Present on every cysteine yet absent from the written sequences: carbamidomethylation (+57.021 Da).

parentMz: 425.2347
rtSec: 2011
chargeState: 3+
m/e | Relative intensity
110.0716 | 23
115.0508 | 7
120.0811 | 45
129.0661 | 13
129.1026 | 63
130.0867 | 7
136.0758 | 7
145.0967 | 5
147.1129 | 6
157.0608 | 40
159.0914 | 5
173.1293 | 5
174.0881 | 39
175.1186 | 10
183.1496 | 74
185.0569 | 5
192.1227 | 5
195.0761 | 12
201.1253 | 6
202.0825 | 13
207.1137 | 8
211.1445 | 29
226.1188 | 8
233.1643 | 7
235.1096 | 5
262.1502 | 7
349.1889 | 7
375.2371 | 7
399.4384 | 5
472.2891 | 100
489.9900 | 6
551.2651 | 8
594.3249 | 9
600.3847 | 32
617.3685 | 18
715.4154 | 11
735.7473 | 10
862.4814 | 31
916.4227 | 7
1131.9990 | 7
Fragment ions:
ion	m/z
y1	175.1186
y2	262.1502
y3	375.2371
y4	472.2891
y5	600.3847
y6	715.4154
y7	862.4814
b2	202.0825
b2-NH3	185.0569
a2	174.0881
int. LS-CO	173.1293
int. PI-CO	183.1496
int. LS	201.1253
int. PI	211.1445
imm. F	120.0811
ID: NSPIFDKPLSR (99%)
PTMs: none
Elemental formula: C57H92N16O17
Precursor error: -0.3 ppm
Intensity explained: 58%
Protein: Cyclin-dependent kinase 16 (CDK16, Q00536)
Position in protein: 137-147
Organism: Homo sapiens
Order not fixed by the main ion series: N1-S2, P3-I4

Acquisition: The sample was sourced from Homo sapiens. Fragmentation by HCD.